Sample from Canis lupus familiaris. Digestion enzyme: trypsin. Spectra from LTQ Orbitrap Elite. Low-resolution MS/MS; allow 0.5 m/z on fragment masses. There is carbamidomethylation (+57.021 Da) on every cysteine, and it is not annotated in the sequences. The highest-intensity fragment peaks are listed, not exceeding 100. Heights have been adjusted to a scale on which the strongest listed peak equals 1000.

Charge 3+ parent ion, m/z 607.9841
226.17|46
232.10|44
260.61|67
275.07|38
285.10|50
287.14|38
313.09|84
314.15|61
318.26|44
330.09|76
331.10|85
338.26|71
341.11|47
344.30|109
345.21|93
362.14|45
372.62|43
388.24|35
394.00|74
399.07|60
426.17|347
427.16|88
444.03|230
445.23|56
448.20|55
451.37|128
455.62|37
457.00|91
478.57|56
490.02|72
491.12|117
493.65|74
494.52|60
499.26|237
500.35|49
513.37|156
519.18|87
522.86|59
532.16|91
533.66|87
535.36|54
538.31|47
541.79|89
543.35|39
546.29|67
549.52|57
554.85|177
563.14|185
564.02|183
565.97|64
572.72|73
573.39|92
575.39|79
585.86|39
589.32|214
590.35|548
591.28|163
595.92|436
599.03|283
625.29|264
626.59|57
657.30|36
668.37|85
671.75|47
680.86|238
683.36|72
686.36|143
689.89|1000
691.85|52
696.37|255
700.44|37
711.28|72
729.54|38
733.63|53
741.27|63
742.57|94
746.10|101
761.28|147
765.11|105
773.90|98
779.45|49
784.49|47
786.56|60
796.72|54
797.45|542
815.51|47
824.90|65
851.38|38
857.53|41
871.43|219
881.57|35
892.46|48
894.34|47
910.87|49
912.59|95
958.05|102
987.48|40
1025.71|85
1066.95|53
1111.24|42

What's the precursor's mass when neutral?
The expression (m/z − 1.00728) × 3 evaluates to 1820.930 Da.

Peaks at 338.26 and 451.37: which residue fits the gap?
The step is 113.11; leucine or isoleucine (L/I) has residue mass 113.08 and matches it.

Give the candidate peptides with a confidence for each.
DNTIPDKQITASSIYR
Posterior probability: 0.99

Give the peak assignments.
y2	338.26
y3	451.37
y4	538.31
y5	625.29
y6	696.37
y7	797.45
y12++	689.89
b3	331.10
b7	784.49
b8	912.59
b8++	457.00
b9++	513.37
b13++	686.36
y7-H2O	779.45
y12-H2O++	680.86
b4-H2O	426.17
b10-H2O++	554.85
b11-H2O++	590.35
b3-H2O or y5++	313.09

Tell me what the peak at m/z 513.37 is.
m/z 513.37 represents b9++, namely the first 9 residues (DNTIPDKQI), charge 2+.

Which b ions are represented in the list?
b3, b7, b8, b9 and b13.

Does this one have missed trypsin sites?
Cleavage was missed after K7, for a total of 1.